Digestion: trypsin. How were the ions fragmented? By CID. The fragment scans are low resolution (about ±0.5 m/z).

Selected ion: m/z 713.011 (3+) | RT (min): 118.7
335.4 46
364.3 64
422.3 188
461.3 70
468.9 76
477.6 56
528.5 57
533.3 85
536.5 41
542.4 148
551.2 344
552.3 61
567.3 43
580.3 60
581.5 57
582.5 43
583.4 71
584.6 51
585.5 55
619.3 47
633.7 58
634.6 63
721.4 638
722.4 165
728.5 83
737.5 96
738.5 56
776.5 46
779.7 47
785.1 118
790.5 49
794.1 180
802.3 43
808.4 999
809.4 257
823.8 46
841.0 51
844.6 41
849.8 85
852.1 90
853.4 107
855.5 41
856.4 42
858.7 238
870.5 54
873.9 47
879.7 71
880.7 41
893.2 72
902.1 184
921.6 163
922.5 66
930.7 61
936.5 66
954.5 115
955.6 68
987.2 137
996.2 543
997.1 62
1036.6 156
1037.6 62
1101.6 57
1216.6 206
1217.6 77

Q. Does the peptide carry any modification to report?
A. No, none to report.

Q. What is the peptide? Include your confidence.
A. TLHLDGSETFDISGIESGMK, confident

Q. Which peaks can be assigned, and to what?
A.
335.4  y3
422.3  y4
461.3  y9++
533.3  y5-H2O
542.4  b10-H2O++
551.2  y5
552.3  y5 M+1
580.3  b5
721.4  y7
722.4  y7 M+1
728.5  b14-H2O++
737.5  b14++
785.1  b15-H2O++
790.5  y8-H2O
794.1  b15++
808.4  y8
809.4  y8 M+1
849.8  b16-H2O++
853.4  b8
858.7  b16++
902.1  b17++
921.6  y9
922.5  y9 M+1
936.5  b9-H2O
954.5  b9
955.6  b9 M+1
987.2  b19-H2O++
996.2  b19++
1036.6  y10
1037.6  y10 M+1
1101.6  b10
1216.6  b11
1217.6  b11 M+1

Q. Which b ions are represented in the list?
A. b5, b8, b9, b10, b11, b14, b15, b16, b17 and b19.

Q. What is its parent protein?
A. Aconitate hydratase (B9G79_03475, A0A1Z3N5E4, Bdellovibrio bacteriovorus), residues 827 to 846.

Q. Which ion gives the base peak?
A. The ion y8 accounts for m/z 808.4: the last 8 residues (SGIESGMK), charge 1+.

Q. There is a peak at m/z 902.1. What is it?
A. At m/z 902.1 the ion is b17++, which denotes the first 17 residues (TLHLDGSETFDISGIES), charge 2+.